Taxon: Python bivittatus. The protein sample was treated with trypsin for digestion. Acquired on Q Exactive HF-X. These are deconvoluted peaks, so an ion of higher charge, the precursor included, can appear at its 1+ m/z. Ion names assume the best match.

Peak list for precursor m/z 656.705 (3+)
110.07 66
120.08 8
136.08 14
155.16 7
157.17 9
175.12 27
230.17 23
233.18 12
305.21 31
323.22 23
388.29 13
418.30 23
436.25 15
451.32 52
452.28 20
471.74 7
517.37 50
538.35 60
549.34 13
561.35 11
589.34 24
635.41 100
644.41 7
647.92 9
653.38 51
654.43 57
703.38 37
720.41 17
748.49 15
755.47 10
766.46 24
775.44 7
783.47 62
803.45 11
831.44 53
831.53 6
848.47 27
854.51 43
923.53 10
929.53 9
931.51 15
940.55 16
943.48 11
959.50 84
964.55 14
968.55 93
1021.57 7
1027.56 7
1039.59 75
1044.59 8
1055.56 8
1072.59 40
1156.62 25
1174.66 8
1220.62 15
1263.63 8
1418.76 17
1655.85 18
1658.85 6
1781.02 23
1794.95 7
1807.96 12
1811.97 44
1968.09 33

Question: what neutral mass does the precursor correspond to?
The calculation (m/z − 1.00728) × 3 returns 1967.093 Da.

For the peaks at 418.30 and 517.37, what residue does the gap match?
With a residue mass of 99.07, valine (V) matches the gap of 99.07.

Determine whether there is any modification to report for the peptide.
Yes. To report: a TMTpro tag on the N-terminus, deamidation on N10 and a TMTpro tag on K12.

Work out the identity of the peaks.
y1 +K[TMTpro] = 451.32, y2 +S = 538.35, y3 +N[Deamidated] = 653.38, y4 +L = 766.46, y5 +Y = 929.53, b1 +[TMTpro]-L = 418.30, b2 +V = 517.37, b3 +H = 654.43, b4 +E = 783.47, b5 +A = 854.51, b6 +N = 968.55, b7 +A = 1039.59, b7-H2O = 1021.57, a4 = 755.47, a6 = 940.55, H immonium = 110.07, Y immonium = 136.08, cleaved tag = 305.21

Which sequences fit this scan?
[TMTpro]-LVHEANAYLN[Deamidated]SK[TMTpro] [0.99]